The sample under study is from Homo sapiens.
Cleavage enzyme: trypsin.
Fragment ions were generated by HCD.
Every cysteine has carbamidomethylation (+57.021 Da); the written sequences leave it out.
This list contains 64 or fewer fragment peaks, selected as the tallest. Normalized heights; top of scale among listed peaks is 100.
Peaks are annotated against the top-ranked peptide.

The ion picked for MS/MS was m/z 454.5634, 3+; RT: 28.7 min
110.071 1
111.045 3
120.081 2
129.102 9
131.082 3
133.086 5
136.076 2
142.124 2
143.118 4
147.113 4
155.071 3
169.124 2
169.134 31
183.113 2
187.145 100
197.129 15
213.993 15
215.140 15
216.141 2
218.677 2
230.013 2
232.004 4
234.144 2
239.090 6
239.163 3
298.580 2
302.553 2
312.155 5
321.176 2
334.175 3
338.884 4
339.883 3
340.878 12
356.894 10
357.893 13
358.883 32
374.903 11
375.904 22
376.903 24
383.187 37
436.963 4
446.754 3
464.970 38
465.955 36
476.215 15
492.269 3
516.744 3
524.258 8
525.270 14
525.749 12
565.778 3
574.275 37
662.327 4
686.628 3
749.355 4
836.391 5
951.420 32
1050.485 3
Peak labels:
187.145: a2
574.275: y11++
383.187: y11+++
951.420: y9
197.129: b2-H2O
476.215: y9++
215.140: b2
525.270: y5
525.749: y10++
129.102: y1-H2O
836.391: y8
312.155: PVD internal
662.327: y6
749.355: y7
147.113: y1
1050.485: y10
516.744: y10-H2O++
321.176: y3
216.141: b2 iso1
234.144: y2
120.081: imm. F
110.071: imm. H
Call: TLPVDSSHGFSSK - 0.99
Precursor error: +4.5 ppm
Matched intensity: 50%
Neutral mass: 1360.668 Da
Stretches of unproven order: T1-L2, G9-F10